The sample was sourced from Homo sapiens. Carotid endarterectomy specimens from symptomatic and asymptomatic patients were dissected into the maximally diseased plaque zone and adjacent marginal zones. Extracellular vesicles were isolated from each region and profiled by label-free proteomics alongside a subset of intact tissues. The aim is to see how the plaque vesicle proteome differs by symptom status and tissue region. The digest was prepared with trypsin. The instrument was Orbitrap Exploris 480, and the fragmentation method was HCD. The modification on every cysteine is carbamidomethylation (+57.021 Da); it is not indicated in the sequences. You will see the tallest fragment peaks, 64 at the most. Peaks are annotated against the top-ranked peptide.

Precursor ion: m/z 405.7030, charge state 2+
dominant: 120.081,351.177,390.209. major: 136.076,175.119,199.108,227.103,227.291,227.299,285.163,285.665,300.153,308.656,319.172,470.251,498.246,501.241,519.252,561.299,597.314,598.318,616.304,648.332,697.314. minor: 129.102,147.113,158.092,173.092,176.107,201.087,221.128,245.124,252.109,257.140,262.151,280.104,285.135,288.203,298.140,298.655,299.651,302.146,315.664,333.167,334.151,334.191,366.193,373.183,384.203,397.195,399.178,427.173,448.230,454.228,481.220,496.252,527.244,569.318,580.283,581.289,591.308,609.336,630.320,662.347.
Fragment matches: y1 +K at 147.113, y6 at 697.314, b3 +IGE at 300.153, y1-H2O at 129.102, precursor-NH3++ at 397.195, imm(Y) at 136.076
Sequences that fit:
1. IGENYSK (likely, 70%)
2. GINESYK (long shot, 15%)
The evidence is split between these peptides.
Probably mixed in: VNHFVPEAGSR (3+, m/z 404.88): y1 at 175.119, y2 at 262.151, y3 at 319.172, b3 at 351.177, y4 at 390.209, b4 at 498.246, y5 at 519.252, b5 at 597.314, y6 at 616.304